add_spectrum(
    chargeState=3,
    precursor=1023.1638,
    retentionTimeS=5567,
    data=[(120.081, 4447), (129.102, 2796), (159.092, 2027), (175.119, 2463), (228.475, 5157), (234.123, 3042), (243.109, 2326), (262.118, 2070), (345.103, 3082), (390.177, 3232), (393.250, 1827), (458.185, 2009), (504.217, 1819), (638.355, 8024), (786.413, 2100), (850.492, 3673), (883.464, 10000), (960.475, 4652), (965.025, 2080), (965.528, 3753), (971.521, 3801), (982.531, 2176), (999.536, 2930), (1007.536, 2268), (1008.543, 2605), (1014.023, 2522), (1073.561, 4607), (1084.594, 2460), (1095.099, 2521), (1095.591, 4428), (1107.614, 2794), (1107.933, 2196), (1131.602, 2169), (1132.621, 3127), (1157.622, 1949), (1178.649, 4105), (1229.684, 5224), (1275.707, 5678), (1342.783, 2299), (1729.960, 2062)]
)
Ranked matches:
#1 ACEASWQWGALTTWNSPPVVPANEPSLR	low
Assigned peaks:
159.092	Imm-W
175.119	y1
393.250	int(PPVV)
638.355	y12^2
786.413	y7
883.464	y8
982.531	y9
1178.649	y11
1275.707	y12

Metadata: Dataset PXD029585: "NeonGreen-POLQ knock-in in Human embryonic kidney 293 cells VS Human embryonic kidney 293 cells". Sample source (organism): Homo sapiens. The sample: strain: HEK-293T; material: nuclear extract; extract: mNeonGreen-Trap immunoprecipitation. The digest was prepared with trypsin. The measurements used Orbitrap Exploris 480 as the mass spectrometer and HCD for fragmentation.